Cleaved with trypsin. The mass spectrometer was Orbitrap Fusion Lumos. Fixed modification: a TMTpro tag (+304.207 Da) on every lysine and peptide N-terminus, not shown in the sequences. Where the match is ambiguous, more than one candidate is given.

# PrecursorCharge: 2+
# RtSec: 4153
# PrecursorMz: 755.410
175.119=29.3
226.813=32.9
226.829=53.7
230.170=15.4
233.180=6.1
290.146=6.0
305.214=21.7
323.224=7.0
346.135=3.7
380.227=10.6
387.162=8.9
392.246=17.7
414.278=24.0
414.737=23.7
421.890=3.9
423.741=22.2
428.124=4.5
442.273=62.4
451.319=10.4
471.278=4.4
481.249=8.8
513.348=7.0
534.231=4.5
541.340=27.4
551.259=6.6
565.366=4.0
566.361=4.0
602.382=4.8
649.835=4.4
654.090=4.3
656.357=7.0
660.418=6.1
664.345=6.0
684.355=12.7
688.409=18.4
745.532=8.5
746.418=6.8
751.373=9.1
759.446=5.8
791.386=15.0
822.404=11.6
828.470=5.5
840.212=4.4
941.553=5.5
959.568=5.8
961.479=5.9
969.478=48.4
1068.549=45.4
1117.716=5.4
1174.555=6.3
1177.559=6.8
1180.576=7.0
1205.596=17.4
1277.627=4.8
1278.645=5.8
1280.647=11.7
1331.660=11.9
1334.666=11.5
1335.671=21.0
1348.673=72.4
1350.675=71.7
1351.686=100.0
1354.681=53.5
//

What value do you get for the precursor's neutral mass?
Neutral mass: 1508.805 Da; formula: (m/z − 1.00728) × 2.

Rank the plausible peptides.
HVFASLFNDR (prob. 99%)

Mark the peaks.
b1 (442.273); y8 (969.478); y9 (1068.549); y1 (175.119); b2 (541.340); a1 (414.278); b5-H2O^2 (414.737); b5^2 (423.741); cleaved tag (305.214); b3 (688.409); y7 (822.404); y6 (751.373); y3-NH3 (387.162); a2 (513.348); y4 (551.259); a3 (660.418); y5 (664.345); y2 (290.146); b6 (959.568); b4 (759.446); b5-H2O (828.470); b6-H2O (941.553); y4-NH3 (534.231); b6-H2O^2 (471.278)

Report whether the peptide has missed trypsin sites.
None present.